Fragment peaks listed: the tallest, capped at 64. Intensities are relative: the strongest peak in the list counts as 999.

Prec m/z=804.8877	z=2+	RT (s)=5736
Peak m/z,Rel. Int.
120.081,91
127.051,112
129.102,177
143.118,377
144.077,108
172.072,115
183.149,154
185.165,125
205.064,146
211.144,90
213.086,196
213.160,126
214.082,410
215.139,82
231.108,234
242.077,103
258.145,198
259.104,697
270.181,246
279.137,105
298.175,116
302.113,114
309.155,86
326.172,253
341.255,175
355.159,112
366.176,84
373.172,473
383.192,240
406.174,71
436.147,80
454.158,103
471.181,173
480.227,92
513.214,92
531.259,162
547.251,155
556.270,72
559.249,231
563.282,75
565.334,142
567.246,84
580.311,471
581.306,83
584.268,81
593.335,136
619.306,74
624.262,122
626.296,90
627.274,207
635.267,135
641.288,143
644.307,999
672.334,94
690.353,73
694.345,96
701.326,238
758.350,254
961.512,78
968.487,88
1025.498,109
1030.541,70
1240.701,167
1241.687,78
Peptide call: (+57.02)-NSPDLGPIGGPPNGM(+15.99)L
Probability correct: 70%
Peak annotations: a1 = 144.08; b1 = 172.07; y2-CH4SO = 215.14; a2 = 231.11; b2-NH3 = 242.08; b2 = 259.10; y2 = 279.14; internal-PPN = 309.16; internal-PDL = 326.17; internal-GPPN = 366.18; internal-PDLG = 383.19; b4-NH3 = 454.16; b4 = 471.18; internal-PPNGM(+15.99) = 513.21; y5 = 547.25; a5 = 556.27; b5-NH3 = 567.25; y6-CH4SO = 580.31; b5 = 584.27; b6-NH3 = 624.26; b6 = 641.29; y6 = 644.31; y7 = 701.33; y8 = 758.35; y11-CH4SO = 961.51; y10 = 968.49

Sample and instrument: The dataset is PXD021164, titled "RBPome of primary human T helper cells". Material from Homo sapiens was analysed. The study maps RNA-binding proteins (the RBPome) of primary T helper cells by UV crosslinking followed by oligo-dT RNA interactome capture and orthogonal organic phase separation. This human RNA interactome capture subset compares UV-crosslinked with non-crosslinked CD4+ T cell blasts cultured under TH0 conditions from separate donors, plus one induced regulatory T cell sample. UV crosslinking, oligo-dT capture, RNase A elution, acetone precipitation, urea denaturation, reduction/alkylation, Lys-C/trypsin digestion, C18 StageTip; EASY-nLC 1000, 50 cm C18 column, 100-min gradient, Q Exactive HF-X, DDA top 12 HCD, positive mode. Sample conditions: material: CD4+ T helper cells (TH0 culture); treatment: UV crosslinking; extract: oligo-dT RNA interactome capture eluate, RNase treated. Protease: trypsin. Precursors were fragmented using HCD.